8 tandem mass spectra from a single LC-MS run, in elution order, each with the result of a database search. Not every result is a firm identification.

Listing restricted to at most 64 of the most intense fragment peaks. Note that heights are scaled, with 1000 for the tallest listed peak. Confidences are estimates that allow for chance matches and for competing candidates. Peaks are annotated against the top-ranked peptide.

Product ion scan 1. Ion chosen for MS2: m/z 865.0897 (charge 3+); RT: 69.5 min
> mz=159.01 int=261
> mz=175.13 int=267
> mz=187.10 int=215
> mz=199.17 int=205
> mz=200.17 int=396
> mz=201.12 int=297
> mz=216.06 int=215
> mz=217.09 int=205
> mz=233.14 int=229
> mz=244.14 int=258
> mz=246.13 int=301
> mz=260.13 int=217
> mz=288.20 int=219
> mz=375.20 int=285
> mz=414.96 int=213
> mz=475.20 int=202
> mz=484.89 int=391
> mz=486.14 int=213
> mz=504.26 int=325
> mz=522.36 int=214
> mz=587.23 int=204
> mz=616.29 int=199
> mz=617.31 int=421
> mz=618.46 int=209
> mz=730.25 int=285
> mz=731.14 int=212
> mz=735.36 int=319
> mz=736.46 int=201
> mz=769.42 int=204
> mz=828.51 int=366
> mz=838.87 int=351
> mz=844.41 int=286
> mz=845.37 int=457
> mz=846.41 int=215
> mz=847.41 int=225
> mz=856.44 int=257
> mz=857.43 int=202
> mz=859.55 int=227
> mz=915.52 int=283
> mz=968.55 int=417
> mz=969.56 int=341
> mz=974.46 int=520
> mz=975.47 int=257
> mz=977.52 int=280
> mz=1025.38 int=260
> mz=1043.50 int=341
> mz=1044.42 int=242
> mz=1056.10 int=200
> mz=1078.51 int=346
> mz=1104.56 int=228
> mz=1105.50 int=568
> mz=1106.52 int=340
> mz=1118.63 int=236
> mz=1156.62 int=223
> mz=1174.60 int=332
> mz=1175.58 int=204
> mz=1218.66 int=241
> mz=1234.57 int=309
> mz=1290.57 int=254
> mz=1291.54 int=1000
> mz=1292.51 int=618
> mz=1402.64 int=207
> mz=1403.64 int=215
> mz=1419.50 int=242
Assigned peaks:
y1 175.13
y2 246.13
y3 375.20
b7++ 414.96
y4-H2O 486.14
y4 504.26
b9++ 522.36
y5 617.31
y5 iso1 618.46
y6 730.25
b7 828.51
y7 845.37
y7 iso1 846.41
b8 915.52
y8 974.46
y8 iso1 975.47
b9 1043.50
b9 iso1 1044.42
y9 1105.50
y9 iso1 1106.52
b10-H2O 1156.62
b10 or b20++ 1174.60
y10 1234.57
y11 1291.54
y11 iso1 1292.51
y12-NH3 1402.64
y12-NH3 iso1 1403.64
y12 1419.50
ID: KKLETDISQMQGEMEDILQ(deam)EAR, probability 98%

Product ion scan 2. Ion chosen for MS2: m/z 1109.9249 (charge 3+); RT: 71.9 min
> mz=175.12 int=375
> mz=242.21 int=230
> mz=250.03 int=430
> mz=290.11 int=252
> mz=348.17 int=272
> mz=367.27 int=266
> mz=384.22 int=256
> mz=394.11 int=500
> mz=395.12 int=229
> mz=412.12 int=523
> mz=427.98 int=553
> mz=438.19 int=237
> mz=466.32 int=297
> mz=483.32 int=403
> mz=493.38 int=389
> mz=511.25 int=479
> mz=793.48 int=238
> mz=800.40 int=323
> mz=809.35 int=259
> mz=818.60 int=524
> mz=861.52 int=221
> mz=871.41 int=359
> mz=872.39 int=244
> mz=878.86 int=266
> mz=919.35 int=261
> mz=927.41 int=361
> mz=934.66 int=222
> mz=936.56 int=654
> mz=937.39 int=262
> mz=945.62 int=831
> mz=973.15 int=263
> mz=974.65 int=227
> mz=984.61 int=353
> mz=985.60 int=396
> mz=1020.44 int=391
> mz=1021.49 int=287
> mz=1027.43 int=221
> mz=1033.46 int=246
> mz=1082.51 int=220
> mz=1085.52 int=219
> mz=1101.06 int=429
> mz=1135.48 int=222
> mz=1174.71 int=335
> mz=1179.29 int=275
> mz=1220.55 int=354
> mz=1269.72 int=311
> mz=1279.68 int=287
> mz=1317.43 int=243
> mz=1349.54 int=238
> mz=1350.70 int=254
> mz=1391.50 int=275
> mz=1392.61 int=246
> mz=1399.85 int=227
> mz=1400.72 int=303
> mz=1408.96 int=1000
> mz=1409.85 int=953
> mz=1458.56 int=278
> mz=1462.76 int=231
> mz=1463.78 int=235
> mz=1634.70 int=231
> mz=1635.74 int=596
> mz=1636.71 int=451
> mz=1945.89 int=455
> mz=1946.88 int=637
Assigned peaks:
y2-H2O or b3 242.21
b8++ 348.17
a5 384.22
b5-H2O 394.11
b5 412.12
b6 511.25
y7 793.48
y9 1020.44
y9 iso1 1021.49
y11 1220.55
y12 1349.54
y28-H2O++ 1399.85
y28++ 1408.96
y29++ 1458.56
y13 1462.76
y13 iso1 1463.78
y15 1634.70
y33++ 1635.74
y18 1945.89
y18 iso1 1946.88
ID: GPSAVVPSTSTGGVALPITTAIETVNIHGDHSLK with an M+1 precursor, probability 80%

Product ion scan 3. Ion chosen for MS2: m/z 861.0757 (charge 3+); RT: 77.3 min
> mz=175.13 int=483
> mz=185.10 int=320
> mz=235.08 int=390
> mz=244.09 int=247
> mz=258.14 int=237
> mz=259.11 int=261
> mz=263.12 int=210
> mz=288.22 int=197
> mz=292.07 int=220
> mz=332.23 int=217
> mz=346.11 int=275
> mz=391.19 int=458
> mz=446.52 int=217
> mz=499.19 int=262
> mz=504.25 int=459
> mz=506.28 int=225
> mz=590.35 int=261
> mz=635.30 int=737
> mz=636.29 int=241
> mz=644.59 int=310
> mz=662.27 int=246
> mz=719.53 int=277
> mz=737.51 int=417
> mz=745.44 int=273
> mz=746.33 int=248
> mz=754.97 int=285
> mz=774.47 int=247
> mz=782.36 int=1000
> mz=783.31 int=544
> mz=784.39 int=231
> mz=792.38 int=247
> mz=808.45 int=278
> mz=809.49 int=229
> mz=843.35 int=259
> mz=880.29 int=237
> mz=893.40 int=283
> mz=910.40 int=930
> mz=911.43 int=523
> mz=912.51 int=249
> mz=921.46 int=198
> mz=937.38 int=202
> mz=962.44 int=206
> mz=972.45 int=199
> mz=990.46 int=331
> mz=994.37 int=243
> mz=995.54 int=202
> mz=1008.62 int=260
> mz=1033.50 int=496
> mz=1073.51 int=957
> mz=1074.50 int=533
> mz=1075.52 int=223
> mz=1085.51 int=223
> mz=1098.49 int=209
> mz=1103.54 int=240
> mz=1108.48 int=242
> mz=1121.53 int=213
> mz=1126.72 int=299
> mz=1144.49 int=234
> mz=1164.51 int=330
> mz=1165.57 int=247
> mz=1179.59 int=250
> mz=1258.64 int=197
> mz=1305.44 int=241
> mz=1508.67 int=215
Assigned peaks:
y1 175.13
b2 259.11
y3 391.19
y4 504.25
b5-H2O 506.28
y5 635.30
y5 iso1 636.29
b12++ 662.27
b13++ 719.53
b14++ 754.97
b7 774.47
y6 782.36
y6 iso1 783.31
y7-NH3 or a8 893.40
y7 910.40
y7 iso1 911.43
b8 921.46
b9-H2O 990.46
y8 1073.51
y8 iso1 1074.50
b10-H2O 1103.54
b10 1121.53
y19++ 1126.72
y9 1144.49
y10 1258.64
b14 1508.67
ID: Q(deam)EAPPHIFSISDNAYQFMLTDR, probability 90%

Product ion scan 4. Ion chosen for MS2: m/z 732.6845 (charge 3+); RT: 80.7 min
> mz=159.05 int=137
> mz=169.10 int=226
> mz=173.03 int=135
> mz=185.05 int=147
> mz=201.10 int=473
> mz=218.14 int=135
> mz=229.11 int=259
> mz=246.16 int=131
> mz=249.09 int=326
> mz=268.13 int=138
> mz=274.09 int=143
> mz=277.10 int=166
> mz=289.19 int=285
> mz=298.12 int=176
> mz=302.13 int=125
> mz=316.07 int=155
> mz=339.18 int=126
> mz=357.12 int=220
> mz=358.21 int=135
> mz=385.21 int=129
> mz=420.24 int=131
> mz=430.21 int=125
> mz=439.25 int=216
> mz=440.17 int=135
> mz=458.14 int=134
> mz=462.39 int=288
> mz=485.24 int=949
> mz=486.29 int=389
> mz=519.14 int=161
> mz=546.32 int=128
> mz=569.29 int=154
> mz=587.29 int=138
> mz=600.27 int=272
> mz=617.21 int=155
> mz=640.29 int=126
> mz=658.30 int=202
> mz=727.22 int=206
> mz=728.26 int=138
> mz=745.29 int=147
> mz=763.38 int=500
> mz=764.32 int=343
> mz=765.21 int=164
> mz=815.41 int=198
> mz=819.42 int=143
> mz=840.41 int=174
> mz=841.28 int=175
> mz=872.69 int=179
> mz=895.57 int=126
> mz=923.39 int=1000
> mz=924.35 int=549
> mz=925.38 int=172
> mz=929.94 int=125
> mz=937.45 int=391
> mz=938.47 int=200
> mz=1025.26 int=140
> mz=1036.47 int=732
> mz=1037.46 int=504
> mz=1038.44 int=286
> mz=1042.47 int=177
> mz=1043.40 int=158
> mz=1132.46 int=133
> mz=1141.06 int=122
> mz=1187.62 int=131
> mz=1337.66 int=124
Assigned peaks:
a2 201.10
y2 218.14
b2 229.11
y3 289.19
b3-H2O 339.18
b3 357.12
b4 458.14
y8++ 462.39
y5 485.24
y5 iso1 486.29
b5-H2O 569.29
b5 587.29
y6 600.27
b6-H2O 640.29
b6 658.30
b7-H2O 727.22
b7 745.29
y7 763.38
b8-H2O 840.41
b16-H2O++ 895.57
y8 923.39
y8 iso1 924.35
b19++ 1025.26
y9 1036.47
y9 iso1 1037.46
b10-H2O 1042.47
y12 1337.66
ID: DLQTEASLDSVLC(cam)YDPVAAK with an M+1 precursor, probability 70%

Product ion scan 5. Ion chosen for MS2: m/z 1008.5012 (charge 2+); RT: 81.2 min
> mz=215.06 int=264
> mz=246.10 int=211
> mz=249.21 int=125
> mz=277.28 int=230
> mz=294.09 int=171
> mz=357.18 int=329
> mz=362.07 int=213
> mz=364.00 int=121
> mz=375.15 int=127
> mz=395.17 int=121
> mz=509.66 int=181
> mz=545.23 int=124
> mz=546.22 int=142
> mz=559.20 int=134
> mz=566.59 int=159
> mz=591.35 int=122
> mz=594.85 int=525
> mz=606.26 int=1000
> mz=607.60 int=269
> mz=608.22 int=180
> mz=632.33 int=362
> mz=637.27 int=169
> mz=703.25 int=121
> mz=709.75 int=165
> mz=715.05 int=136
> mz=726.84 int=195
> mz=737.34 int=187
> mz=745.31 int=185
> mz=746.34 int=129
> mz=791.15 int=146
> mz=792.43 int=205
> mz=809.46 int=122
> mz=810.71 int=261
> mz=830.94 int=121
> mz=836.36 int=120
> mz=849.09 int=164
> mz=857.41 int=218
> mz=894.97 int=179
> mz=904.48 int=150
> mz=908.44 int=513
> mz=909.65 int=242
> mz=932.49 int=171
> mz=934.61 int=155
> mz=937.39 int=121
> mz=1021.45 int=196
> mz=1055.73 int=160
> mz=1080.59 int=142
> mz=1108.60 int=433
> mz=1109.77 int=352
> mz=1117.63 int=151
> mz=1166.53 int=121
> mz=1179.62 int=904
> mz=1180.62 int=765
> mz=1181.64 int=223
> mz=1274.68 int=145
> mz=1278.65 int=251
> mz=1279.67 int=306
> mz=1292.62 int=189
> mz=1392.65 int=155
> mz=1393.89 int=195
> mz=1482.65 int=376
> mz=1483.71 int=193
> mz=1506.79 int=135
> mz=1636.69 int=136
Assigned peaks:
b2-H2O 215.06
y2 246.10
y3-H2O 357.18
b3-H2O 362.07
y3 375.15
y5 545.23
b5-NH3 606.26
y6 632.33
b6 737.34
y7 745.31
b7 836.36
y8 908.44
y9 1021.45
y10 1108.60
y10 iso1 1109.77
y11 1179.62
y11 iso1 1180.62
y12 1278.65
y13 1392.65
y14 1506.79
ID: MTFENNVASLYLSGIEVK with an M+1 precursor, probability 55%

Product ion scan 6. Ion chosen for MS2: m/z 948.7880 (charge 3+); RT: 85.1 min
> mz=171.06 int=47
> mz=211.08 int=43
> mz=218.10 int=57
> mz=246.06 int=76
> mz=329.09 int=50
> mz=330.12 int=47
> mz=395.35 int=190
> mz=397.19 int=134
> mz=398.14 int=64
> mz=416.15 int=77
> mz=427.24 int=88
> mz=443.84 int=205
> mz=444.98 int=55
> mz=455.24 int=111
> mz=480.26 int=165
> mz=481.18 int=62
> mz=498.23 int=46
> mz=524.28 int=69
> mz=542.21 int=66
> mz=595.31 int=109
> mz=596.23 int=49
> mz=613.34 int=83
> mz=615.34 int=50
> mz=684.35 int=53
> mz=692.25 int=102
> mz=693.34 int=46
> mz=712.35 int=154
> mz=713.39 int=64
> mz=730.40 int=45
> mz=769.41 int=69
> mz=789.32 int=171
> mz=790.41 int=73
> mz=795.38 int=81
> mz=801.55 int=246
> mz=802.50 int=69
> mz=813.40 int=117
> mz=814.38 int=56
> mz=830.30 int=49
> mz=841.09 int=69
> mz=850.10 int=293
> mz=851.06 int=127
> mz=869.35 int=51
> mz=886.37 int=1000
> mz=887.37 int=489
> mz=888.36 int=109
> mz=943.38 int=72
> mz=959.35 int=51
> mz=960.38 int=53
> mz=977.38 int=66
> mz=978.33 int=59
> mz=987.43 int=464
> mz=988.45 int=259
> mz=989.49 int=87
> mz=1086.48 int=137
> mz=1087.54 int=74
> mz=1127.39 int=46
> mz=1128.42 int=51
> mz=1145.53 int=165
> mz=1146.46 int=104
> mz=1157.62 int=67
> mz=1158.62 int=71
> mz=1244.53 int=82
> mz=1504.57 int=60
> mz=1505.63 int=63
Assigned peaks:
y7++ 395.35
y8++ 443.84
y4 480.26
y4 iso1 481.18
y5 595.31
y5 iso1 596.23
y6 692.25
y6 iso1 693.34
y7 789.32
y7 iso1 790.41
y15++ 801.55
y16++ 850.10
y8-NH3 869.35
y8 886.37
y8 iso1 887.37
b9-H2O 960.38
y9 987.43
y9 iso1 988.45
y10 1086.48
y10 iso1 1087.54
b11-H2O 1128.42
y11 1157.62
y12 1244.53
y14 1504.57
y14 iso1 1505.63
ID: N(deam)MTSPIADFPAPPPYSAVTPPPDAFSR, probability 45%; else NMTSPIADFPAPPPYSAVTPPPDAFSR with an M+1 precursor, probability 35%

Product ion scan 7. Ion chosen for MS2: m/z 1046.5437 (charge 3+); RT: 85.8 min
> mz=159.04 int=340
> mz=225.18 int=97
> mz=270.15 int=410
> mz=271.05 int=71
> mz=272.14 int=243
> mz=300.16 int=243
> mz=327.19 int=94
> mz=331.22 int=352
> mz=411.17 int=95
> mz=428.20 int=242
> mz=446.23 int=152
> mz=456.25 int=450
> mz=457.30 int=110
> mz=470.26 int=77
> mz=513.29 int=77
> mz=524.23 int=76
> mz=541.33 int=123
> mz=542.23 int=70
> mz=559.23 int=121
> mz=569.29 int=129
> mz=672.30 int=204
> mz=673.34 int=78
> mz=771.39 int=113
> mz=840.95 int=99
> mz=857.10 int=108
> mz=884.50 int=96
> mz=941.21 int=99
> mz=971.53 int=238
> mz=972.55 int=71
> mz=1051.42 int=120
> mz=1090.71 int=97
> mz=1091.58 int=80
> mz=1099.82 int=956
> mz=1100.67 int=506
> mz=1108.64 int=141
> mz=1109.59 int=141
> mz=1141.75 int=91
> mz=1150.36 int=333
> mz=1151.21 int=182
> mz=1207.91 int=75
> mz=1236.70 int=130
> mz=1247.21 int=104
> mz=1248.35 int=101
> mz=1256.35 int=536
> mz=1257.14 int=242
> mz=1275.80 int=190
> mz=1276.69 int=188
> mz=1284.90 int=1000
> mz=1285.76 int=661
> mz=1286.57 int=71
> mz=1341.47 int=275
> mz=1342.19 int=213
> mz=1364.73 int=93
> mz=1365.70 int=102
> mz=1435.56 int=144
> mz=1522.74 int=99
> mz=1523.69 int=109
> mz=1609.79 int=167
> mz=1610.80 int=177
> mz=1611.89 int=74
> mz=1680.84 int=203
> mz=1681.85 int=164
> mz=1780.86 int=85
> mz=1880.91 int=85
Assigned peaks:
imm. W 159.04
b3 270.15
y3 331.22
y4-H2O or a4 428.20
y4 446.23
b4 456.25
b4 iso1 457.30
b9++ 470.26
a5 or y5-H2O 541.33
y5 559.23
b5 569.29
y6 672.30
y6 iso1 673.34
y7 771.39
y16++ 840.95
y25+++ 857.10
y8 884.50
y18++ 941.21
y9 971.53
y9 iso1 972.55
y20++ 1051.42
y21-H2O++ or y10-H2O 1090.71
y21++ 1099.82
y10 1108.64
y22++ 1150.36
y23++ 1207.91
y11 1236.70
y24-H2O++ 1247.21
y24++ 1256.35
y25-H2O++ 1275.80
y25++ 1284.90
y26++ 1341.47
y12 1364.73
y14 1522.74
y14 iso1 1523.69
y15 1609.79
y15 iso1 1610.80
y16 1680.84
y16 iso1 1681.85
y18 1880.91
ID: GVLWIGPDTPGYTVASSAQQHSLVLLDVGR with an M+1 precursor, probability 30%; else GVLWIGPDTPGYTVASSAQ(deam)QHSLVLLDVGR, probability 10%
A deamidated peptide is hard to tell from a heavier isotope of the unmodified one.

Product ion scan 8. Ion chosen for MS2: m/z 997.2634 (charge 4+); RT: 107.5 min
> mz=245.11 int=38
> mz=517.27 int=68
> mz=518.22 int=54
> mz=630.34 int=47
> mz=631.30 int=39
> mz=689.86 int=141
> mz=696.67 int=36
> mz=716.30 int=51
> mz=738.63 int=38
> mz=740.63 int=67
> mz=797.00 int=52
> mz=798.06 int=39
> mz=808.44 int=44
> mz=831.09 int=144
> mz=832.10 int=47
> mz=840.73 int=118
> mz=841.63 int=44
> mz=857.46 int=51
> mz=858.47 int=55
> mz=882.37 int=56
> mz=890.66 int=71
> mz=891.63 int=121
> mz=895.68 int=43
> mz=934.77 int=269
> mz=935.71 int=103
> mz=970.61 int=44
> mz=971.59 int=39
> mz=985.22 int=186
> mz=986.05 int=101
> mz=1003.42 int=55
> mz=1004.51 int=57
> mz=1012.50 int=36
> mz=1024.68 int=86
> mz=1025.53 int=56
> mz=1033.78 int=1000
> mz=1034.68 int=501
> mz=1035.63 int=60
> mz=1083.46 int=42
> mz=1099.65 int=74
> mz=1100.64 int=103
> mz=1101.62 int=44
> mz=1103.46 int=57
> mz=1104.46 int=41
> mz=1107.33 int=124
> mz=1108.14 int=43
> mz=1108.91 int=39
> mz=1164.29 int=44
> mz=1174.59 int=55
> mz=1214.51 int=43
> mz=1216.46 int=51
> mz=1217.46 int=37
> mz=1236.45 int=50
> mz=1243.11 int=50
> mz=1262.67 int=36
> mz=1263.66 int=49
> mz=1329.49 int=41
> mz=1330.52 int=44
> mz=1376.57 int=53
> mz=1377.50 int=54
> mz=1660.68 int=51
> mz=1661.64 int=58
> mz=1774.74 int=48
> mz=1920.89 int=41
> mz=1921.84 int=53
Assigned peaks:
y18+++ 689.86
y6 716.30
y12++ 740.63
y13++ 797.00
b14++ 831.09
y14++ 840.73
y16++ 934.77
y17++ 985.22
y18-H2O++ 1024.68
y18++ 1033.78
y19++ 1107.33
b14 1660.68
b14 iso1 1661.64
b16 1920.89
b16 iso1 1921.84
ID: LFDQFFGEHLLESD(-h2o)LFPTSTSLSPFYLRPPSFLR, probability 15%; else LFD(-h2o)QFFGEHLLESDLFPTSTSLSPFYLRPPSFLR, probability 10%; else LFDQFFGEHLLES(-h2o)DLFPTSTSLSPFYLRPPSFLR, probability 5%; else LFDQFFGE(-h2o)HLLESDLFPTSTSLSPFYLRPPSFLR, probability 5%
The fragments leave the site open.

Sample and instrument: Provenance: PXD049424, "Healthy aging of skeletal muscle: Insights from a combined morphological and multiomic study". Sample species: Homo sapiens. Label-free proteomic profiling of healthy human skeletal muscle biopsies from two groups, to describe molecular differences in muscle under physiological conditions. The proteomes of the two groups were compared as part of a combined morphological, transcriptomic and proteomic study. The sample: material: skeletal muscle biopsy; clinical group: healthy (no neuromuscular disorder); extract: whole tissue protein lysate, tryptic digest. The proteins had been digested by trypsin. Measured on Orbitrap Fusion Lumos (HCD). Low-resolution MS/MS; allow 0.5 m/z on fragment masses.